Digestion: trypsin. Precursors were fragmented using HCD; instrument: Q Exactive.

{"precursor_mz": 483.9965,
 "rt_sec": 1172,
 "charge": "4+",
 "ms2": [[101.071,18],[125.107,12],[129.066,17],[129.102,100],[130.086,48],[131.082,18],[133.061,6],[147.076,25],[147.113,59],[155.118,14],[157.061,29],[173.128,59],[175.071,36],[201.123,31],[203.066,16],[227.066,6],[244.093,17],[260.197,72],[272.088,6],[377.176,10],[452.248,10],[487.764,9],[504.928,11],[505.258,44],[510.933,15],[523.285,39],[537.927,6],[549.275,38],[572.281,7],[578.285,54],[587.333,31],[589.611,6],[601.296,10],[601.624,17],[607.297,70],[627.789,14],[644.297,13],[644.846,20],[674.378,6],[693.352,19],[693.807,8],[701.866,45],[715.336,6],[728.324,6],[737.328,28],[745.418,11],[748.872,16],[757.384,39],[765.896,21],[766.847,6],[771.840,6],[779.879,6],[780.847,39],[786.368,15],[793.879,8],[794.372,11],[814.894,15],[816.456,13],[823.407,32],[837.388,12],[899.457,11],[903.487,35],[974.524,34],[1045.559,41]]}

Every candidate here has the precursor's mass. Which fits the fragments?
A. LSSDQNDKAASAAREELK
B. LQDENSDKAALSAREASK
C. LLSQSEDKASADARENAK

A fits best.

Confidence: near certain
Peak identities:
m/z 101.07: imm Q
m/z 129.10: y1-H2O
m/z 130.09: y1-NH3
m/z 147.08: SS-CO internal
m/z 147.11: y1
m/z 157.06: SS-H2O internal
m/z 173.13: a2
m/z 175.07: SS internal
m/z 201.12: b2
m/z 203.07: SD internal
m/z 244.09: DQ internal
m/z 260.20: y2
m/z 452.25: y8^2+
m/z 487.76: y9^2+
m/z 510.93: y14^3+
m/z 523.29: y10^2+
m/z 549.28: y15^3+
m/z 578.29: y16^3+
m/z 587.33: y11^2+
m/z 607.30: y17^3+
m/z 644.85: y12^2+
m/z 674.38: y5
m/z 693.35: y13-NH3^2+
m/z 701.87: y13^2+
m/z 745.42: y6
m/z 757.38: y14-NH3^2+
m/z 765.90: y14^2+
m/z 814.89: y15-NH3^2+
m/z 816.46: y7
m/z 823.41: y15^2+
m/z 837.39: b16^2+
m/z 903.49: y8
m/z 974.52: y9
m/z 1045.56: y10